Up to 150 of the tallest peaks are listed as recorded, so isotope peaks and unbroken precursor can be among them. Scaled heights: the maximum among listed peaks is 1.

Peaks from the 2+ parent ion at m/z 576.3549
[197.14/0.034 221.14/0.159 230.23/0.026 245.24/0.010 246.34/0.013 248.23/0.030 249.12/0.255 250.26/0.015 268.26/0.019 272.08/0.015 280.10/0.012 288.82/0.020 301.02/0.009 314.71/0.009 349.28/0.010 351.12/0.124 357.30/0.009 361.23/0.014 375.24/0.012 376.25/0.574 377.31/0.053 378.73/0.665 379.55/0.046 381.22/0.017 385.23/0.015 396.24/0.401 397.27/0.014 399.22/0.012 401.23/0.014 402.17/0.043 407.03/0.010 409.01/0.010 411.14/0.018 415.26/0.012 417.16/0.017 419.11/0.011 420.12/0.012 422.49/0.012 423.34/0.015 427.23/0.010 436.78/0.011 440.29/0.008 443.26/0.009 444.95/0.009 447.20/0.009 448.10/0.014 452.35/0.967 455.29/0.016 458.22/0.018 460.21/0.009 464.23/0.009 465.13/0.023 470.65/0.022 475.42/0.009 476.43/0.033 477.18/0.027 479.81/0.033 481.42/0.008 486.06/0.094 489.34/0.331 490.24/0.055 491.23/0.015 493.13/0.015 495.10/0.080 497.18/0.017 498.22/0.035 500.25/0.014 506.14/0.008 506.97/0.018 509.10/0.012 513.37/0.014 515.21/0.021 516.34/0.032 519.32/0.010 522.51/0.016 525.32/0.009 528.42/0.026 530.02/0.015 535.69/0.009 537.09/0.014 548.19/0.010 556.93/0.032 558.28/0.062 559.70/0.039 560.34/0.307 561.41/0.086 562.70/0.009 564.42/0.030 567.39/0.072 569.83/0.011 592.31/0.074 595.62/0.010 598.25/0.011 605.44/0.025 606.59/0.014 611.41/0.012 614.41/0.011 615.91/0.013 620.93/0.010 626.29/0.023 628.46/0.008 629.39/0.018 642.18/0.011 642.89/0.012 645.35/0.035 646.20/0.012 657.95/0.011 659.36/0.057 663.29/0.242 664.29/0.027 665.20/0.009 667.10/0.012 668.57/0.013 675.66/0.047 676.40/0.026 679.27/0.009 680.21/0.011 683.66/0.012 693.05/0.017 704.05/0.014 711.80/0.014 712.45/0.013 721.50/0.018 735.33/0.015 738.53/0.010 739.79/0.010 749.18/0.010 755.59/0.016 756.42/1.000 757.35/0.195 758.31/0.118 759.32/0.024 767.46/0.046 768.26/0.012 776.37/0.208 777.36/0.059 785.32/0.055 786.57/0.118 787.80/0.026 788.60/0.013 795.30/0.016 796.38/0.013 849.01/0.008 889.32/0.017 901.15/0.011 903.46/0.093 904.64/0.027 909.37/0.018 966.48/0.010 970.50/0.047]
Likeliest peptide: TFFPVALK(tmt) [99%]
PTMs: a TMT 6/10/11-plex tag on K8
Formula: C55[13C]4H91N10[15N]O12
Monoisotopic mass: 1150.6953 Da
Precursor mass error: -0.1 ppm
Bonds covered: 6 of 7
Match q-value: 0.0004
Organism: Homo sapiens
Measured neutral mass: 1150.695 Da
Interpreted peaks: a2 at 221.14; b2 at 249.12; y1 at 376.25; y1 M+1 at 377.31; y5++ at 378.73; b3 at 396.24; b3 M+1 at 397.27; y6++ at 452.35; y2 at 489.34; y2 M+1 at 490.24; y3 at 560.34; y3 M+1 at 561.41; prec-H2O++ at 567.39; b5 at 592.31; b6-H2O at 645.35; b6-H2O M+1 at 646.20; y4 at 659.36; b6 at 663.29; b6 M+1 at 664.29; y5 at 756.42; y5 M+1 at 757.35; b7 at 776.37; b7 M+1 at 777.36; y6 at 903.46; y6 M+1 at 904.64

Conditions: The sample derives from Homo sapiens. Conditions of this sample: strain: HEK293T; material: cells; extract: streptavidin pull-down of biotinylated proteins; mixed conditions: BioID2 alone, BioID2-polyGP, -polyGA, -polyPA, -polyGR, -polyPR, pools. The digest was prepared with trypsin. Fragmentation by CID; spectra measured on Orbitrap Fusion Lumos. Expect fragment mass errors of up to 0.5 m/z.